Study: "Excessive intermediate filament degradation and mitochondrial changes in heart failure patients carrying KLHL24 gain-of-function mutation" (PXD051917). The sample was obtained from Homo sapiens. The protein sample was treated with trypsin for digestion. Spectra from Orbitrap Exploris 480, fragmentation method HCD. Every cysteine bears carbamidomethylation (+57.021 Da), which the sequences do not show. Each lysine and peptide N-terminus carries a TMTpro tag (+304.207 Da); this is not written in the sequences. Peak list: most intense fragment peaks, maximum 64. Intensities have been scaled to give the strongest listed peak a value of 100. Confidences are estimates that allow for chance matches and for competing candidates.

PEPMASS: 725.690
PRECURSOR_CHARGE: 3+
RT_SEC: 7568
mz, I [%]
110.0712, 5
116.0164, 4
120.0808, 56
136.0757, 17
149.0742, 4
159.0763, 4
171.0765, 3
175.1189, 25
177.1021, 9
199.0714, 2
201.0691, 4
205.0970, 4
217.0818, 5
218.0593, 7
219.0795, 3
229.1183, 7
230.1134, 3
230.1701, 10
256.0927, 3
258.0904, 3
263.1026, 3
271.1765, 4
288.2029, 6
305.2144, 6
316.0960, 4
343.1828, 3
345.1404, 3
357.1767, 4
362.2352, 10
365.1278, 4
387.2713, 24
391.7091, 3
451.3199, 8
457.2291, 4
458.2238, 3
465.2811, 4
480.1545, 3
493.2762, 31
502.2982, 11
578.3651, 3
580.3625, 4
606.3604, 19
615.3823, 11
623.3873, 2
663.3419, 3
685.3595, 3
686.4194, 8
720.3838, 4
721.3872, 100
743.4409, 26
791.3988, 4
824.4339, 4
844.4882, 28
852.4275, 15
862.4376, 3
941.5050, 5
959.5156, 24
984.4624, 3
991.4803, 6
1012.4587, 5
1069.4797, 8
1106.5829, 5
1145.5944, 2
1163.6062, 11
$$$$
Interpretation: GMLDMCGFDTGALDVIR - 0.99
Formula: C86[13C]7H152N22[15N]2O29S3 | Backbone bonds with an ion: 16 of 16 | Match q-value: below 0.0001 | Protein match: RNA-binding protein RO60 (RO60, P10155) | Protein positions: 515-531
Fragment ions: 120.0808 = imm F, 159.0763 = internal TG, 175.1189 = y1, 177.1021 = internal GF-CO, 199.0714 = internal DT-H2O, 205.0970 = internal GF, 217.0818 = internal DT, 218.0593 = internal CG, 229.1183 = internal LD, 230.1134 = internal TGA, 263.1026 = internal FD, 271.1765 = y2-NH3, 288.2029 = y2, 305.2144 = cleaved tag, 345.1404 = internal DTGA, 357.1767 = internal GALD, 362.2352 = b1, 365.1278 = internal CGF, 387.2713 = y3, 465.2811 = a2, 480.1545 = internal CGFD, 493.2762 = b2, 502.2982 = y4, 578.3651 = a3, 606.3604 = b3, 615.3823 = y5, 686.4194 = y6, 721.3872 = b4, 743.4409 = y7, 824.4339 = a5, 844.4882 = y8, 852.4275 = b5, 941.5050 = y9-H2O, 959.5156 = y9, 984.4624 = a6, 1012.4587 = b6, 1069.4797 = b7, 1106.5829 = y10, 1145.5944 = y11-H2O, 1163.6062 = y11